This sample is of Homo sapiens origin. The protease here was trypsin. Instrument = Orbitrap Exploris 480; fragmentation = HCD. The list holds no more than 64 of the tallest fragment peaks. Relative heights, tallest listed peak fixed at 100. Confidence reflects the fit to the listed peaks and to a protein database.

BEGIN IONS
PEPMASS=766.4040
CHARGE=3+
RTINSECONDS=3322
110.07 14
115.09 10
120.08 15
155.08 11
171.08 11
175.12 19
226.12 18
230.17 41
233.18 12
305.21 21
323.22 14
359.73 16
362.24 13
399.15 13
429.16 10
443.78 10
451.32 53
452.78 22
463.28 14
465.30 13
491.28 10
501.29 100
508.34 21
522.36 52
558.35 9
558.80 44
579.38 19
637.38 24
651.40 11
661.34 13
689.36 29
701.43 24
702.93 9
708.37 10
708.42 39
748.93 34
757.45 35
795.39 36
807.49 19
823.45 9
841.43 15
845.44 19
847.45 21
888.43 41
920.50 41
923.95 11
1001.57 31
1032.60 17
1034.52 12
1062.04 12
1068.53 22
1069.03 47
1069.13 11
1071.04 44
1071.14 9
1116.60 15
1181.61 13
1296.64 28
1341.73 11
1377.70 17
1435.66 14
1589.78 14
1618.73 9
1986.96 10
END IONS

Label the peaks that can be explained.
451.32 = y1 +K[TMTpro] | 522.36 = y2 +A | 637.38 = y3 +D | 708.42 = y4 +A | 823.45 = y5 +D | 920.50 = y6 +P | 1181.61 = y8 +FN | 1296.64 = y9 +D | 362.24 = b1 +[TMTpro]-G | 463.28 = b2 +T | 359.73 = b4^2 +VR | 443.78 = b6^2 +PA | 1001.57 = b7 +N[Deamidated] | 501.29 = b7^2 | 1116.60 = b8 +D | 558.80 = b8^2 | 1377.70 = b10 +FN | 689.36 = b10^2 | 1589.78 = b12 +PD | 795.39 = b12^2 | 888.43 = b14^2 +AD | 923.95 = b15^2 +A | 701.43 = b4-NH3 | 399.15 = internal-PAN[Deamidated]D | 120.08 = immonium F | 305.21 = intact tag

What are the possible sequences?
[TMTpro]-GTVRPAN[Deamidated]DFNPDADAK[TMTpro]
Reliability: very high

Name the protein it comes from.
Annexin A6 (ANXA6, P08133), residues 355 to 370.

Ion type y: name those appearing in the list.
y1, y2, y3, y4, y5, y6, y8 and y9.

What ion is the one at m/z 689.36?
m/z 689.36 = b10^2; the first 10 residues (GTVRPANDFN), charge 2+.